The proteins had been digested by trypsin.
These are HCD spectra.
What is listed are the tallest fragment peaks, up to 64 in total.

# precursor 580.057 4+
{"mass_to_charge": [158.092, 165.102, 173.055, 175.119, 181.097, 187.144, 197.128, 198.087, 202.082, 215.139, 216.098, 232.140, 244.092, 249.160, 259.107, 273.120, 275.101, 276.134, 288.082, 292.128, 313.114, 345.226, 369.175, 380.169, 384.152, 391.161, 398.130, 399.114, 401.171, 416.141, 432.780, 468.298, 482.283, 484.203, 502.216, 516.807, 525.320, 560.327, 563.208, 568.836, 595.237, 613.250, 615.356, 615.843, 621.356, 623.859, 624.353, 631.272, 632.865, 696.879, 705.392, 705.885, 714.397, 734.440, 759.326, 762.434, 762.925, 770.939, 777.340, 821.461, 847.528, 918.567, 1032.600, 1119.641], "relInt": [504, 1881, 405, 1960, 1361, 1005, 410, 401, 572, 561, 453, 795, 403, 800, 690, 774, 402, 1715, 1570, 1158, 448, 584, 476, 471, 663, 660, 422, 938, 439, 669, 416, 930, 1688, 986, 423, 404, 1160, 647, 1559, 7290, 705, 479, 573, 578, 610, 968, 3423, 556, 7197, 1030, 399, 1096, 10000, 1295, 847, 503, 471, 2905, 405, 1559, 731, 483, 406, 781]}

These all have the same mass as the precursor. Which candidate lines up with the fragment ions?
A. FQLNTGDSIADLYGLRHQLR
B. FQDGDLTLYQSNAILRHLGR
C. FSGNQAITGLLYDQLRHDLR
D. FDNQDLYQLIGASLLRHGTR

B; FQDGDLTLYQSNAILRHLGR. Totals of matched b and y ions: 2 for A, 16 for B, 2 for C and 1 for D.

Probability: 0.99
Peak annotations: y1 +R at 175.119 | y2 +G at 232.140 | y3 +L at 345.226 | y4 +H at 482.283 | y7++ +ILR at 432.780 | y8++ +A at 468.298 | y9++ +N at 525.320 | y10++ +S at 568.836 | y11++ +Q at 632.865 | y12++ +Y at 714.397 | y13++ +L at 770.939 | y14++ +T at 821.461 | b2 +FQ at 276.134 | b3 +D at 391.161 | b5 +GD at 563.208 | b7 +LT at 777.340 | y1-NH3 at 158.092 | y5-NH3 at 621.356 | y6-NH3 at 734.440 | y7-NH3 at 847.528 | y8-NH3 at 918.567 | y9-NH3 at 1032.600 | y9-NH3++ at 516.807 | y10-NH3 at 1119.641 | y10-NH3++ at 560.327 | y11-H2O++ at 623.859 | y11-NH3++ at 624.353 | y12-H2O++ at 705.392 | y12-NH3++ at 705.885 | b2-NH3 at 259.107 | b7-H2O at 759.326 | int. DG at 173.055 | int. LT-CO at 187.144 | int. LT-H2O at 197.128 | int. QS-H2O at 198.087 | int. SN at 202.082 | int. LT at 215.139 | int. QS at 216.098 | int. QD at 244.092 | int. SNA at 273.120 | int. DGD at 288.082 | int. YQ at 292.128 | int. QDGD at 416.141